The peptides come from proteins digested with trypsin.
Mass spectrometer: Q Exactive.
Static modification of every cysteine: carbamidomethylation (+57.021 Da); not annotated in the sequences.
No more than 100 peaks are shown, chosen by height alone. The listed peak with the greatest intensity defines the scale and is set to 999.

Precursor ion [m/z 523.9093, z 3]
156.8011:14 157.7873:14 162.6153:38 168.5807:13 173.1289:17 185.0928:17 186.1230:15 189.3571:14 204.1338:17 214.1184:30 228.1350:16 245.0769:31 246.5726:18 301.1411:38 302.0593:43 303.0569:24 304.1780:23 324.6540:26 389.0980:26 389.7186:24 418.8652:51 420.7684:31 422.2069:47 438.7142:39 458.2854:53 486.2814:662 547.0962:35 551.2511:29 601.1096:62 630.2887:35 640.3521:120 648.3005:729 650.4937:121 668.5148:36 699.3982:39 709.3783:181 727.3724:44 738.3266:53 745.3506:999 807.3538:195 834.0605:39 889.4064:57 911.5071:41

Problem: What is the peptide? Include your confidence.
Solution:
1. RFS[Phospho]LPGSPPESMGK (secure)

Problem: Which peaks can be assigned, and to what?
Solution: 185.0928 -> int. SP, 186.1230 -> y2-H2O, 204.1338 -> y2, 304.1780 -> b2, 324.6540 -> y6(2+), 422.2069 -> y4, 486.2814 -> b4-H3PO4, 551.2511 -> y5, 630.2887 -> y6-H2O, 640.3521 -> b6-H3PO4, 648.3005 -> y6, 738.3266 -> b6, 745.3506 -> y7, 807.3538 -> b7-H2O, 889.4064 -> y9

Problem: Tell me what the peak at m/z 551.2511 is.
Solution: mz=551.2511; ion=y5; description=the last 5 residues (ESMGK), charge 1+